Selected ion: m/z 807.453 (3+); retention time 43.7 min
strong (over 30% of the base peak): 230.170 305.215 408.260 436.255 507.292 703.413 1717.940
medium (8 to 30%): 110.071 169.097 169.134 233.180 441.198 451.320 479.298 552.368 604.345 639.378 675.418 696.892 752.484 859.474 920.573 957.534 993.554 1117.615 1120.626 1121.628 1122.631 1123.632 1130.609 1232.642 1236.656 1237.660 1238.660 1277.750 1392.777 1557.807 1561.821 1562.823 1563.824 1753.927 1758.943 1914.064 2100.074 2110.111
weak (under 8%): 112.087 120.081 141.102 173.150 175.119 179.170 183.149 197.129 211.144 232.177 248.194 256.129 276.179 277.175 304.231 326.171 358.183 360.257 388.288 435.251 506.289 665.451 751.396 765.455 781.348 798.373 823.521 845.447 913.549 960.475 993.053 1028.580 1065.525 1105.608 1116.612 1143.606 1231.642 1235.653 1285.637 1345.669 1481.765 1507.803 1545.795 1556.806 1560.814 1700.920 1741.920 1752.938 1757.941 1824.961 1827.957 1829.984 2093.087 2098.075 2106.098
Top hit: [TMTpro]-MAPVPLDDSNRPASLTK[TMTpro] - 0.99
Modified residues: a TMTpro tag on the N-terminus and a TMTpro tag on K17
Formula: C93[13C]14H180N24[15N]4O32S
Monoisotopic mass: 2419.3390 Da
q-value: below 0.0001
From protein: Bcl-2-associated transcription factor 1 (BCLAF1, Q9NYF8)
Position in protein: 551-567
Taxon: Homo sapiens
Stretches of unproven order: P5-L6, S9-R11
Explained peaks:
ion	m/z
immonium R-17	112.087
internal-AP-28	141.102
internal-AP	169.097
internal-PV-28	169.134
internal-PL-28	183.149
internal-PV	197.129
internal-PL	211.144
internal-PAS	256.129
tag ion	305.215
internal-PLD	326.171
internal-SNR	358.183
a1	408.260
b1	436.255
internal-PLDD	441.198
y1	451.320
a2	479.298
b2	507.292
y2	552.368
b3	604.345
y9^2	639.378
y3	665.451
a4	675.418
y10^2	696.892
b4	703.413
y4	752.484
y5	823.521
y13^2	859.474
b6	913.549
y6	920.573
y15^2	957.534
y16^2	993.053
y16^2+i	993.554
b7	1028.580
b8	1143.606
y9	1277.750
y10	1392.777
y11	1507.803
y13-17	1700.920
y13	1717.940
y15	1914.064

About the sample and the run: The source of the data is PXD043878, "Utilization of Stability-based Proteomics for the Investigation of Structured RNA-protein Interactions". In terms of species, the sample is from Homo sapiens. Proteolytic enzyme: trypsin. The instrument in this experiment was Orbitrap Exploris 480; ions were fragmented by HCD.